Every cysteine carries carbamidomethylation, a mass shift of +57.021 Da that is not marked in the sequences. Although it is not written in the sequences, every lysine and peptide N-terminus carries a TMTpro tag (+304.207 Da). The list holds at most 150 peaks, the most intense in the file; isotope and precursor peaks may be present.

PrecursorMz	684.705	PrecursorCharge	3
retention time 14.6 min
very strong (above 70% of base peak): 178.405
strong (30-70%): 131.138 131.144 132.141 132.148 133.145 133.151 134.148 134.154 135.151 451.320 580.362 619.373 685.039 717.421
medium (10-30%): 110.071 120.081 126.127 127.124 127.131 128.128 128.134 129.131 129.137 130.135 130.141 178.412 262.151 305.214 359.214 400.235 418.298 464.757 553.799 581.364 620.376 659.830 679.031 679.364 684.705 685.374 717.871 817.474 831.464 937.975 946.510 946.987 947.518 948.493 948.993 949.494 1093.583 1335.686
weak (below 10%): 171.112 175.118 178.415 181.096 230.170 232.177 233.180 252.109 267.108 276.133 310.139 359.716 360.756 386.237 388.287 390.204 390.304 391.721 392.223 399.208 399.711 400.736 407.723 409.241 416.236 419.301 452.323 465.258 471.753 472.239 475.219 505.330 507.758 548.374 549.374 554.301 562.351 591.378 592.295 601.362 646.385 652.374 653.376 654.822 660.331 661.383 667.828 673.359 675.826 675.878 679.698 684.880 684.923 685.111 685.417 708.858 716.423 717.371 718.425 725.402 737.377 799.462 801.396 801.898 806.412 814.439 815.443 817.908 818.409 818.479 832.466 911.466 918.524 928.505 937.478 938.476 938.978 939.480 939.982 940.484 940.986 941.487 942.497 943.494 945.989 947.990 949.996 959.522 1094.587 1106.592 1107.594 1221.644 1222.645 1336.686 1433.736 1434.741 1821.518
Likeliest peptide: ISNPTEFQNHEK, probability 99%
Modified residues: only the fixed ones | Calculated monoisotopic mass: 2051.0933 Da | Share of listed intensity explained: 72% | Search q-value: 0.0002 | Species: Homo sapiens | Neutral mass: 2051.093 Da
Assigned peaks: 619.373 b3; 685.039 prec^3 M+1; 580.362 y2; 132.148 tag reporter; 132.141 tag reporter; 133.151 tag reporter; 451.320 y1; 131.144 tag reporter; 133.145 tag reporter; 131.138 tag reporter; 134.154 tag reporter; 135.151 tag reporter; 134.148 tag reporter; 717.421 y3; 130.135 tag reporter; 946.510 b6; 130.141 tag reporter; 129.131 tag reporter; 128.128 tag reporter; 418.298 b1; 126.127 tag reporter; 679.364 prec-17^3 M+1; 128.134 tag reporter; 129.137 tag reporter; 684.705 prec^3; 127.131 tag reporter; 127.124 tag reporter; 110.071 immonium H; 359.214 y3^2; 831.464 y4; 685.374 prec^3 M+2; 620.376 b3 M+1; 305.214 whole tag; 817.474 b5; 120.081 immonium F; 679.031 prec-17^3; 553.799 y6^2; 717.871 y9^2 M+1; 1335.686 b9; 1093.583 b7; 581.364 y2 M+1; 947.518 b6 M+1; 505.330 b2; 1221.644 b8; 718.425 y3 M+1; 416.236 y4^2; 818.409 y11^2 M+1; 679.698 prec-17^3 M+2; 832.466 y4 M+1; 717.371 y9^2; 390.304 a1; 1336.686 b9 M+1; 1106.592 y6; 801.898 b11^2 M+1; 1094.587 b7 M+1; 452.323 y1 M+1; 959.522 y5; 471.753 y5-17^2; 359.716 y3^2 M+1; 1433.736 y9; 942.497 y5-17; 1434.741 y9 M+1; 562.351 y2-18; 601.362 b3-18; 1107.594 y6 M+1; 814.439 y4-17; 801.396 b11^2; 1222.645 b8 M+1; 419.301 b1 M+1; 554.301 y6^2 M+1; 817.908 y11^2; 799.462 b5-18; 818.479 b5 M+1; 943.494 y5-17 M+1; 928.505 b6-18; 267.108 int(HE); 407.723 y4-17^2; 475.219 int(PTEF); 716.423 b4; 815.443 y4-17 M+1; 708.858 y9-17^2; 276.133 int(FQ); 591.378 a3; 252.109 int(NH); 918.524 a6

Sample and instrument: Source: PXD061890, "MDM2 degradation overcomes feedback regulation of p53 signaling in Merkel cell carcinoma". Organism: Homo sapiens. Peptides were produced with trypsin as the protease. Instrument: Orbitrap Fusion Lumos, HCD.